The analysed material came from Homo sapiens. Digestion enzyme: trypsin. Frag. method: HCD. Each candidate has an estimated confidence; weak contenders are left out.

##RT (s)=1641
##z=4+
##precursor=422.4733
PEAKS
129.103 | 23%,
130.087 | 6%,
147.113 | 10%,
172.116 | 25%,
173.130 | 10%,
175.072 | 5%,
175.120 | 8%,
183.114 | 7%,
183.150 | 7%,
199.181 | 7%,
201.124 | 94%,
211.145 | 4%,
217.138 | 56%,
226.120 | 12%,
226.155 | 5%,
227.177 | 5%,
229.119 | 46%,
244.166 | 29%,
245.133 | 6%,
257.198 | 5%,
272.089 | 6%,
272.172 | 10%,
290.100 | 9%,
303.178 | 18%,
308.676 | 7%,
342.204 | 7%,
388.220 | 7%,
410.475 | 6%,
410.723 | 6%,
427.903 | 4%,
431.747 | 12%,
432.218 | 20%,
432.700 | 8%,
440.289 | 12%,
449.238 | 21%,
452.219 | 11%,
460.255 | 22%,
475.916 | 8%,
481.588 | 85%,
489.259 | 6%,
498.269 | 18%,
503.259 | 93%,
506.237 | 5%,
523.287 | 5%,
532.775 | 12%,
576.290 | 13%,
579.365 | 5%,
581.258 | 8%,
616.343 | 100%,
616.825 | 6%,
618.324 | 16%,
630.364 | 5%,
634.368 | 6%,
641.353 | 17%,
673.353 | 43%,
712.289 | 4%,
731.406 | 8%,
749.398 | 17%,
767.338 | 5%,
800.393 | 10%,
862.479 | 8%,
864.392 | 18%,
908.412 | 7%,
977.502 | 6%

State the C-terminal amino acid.
Lysine (K).

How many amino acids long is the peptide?
Length: 14 residues.

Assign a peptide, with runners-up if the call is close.
MLPPQKKPWESM[Oxidation]AK
Conf.: firm, 99%

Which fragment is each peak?
147.11: y1, 452.22: y4, 581.26: y5, 767.34: y6, 864.39: y7, 432.70: y7²⁺, 673.35: y11²⁺, 449.24: y11³⁺, 481.59: y12³⁺, 245.13: b2, 129.10: y1-H2O, 130.09: y1-NH3, 201.12: y2-NH3, 388.22: y4-CH4SO, 800.39: y7-CH4SO, 641.35: y11-CH4SO²⁺, 217.14: a2, 579.37: int. PPQKK

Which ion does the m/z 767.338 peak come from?
The peak at m/z 767.338 comes from y6, that is, the last 6 residues (WESMAK), charge 1+.

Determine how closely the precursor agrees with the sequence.
Compared with the calculated m/z (422.4731), the error amounts to +0.5 ppm.

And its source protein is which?
Galactosylceramide sulfotransferase (GAL3ST1, Q99999), residues 1 to 14.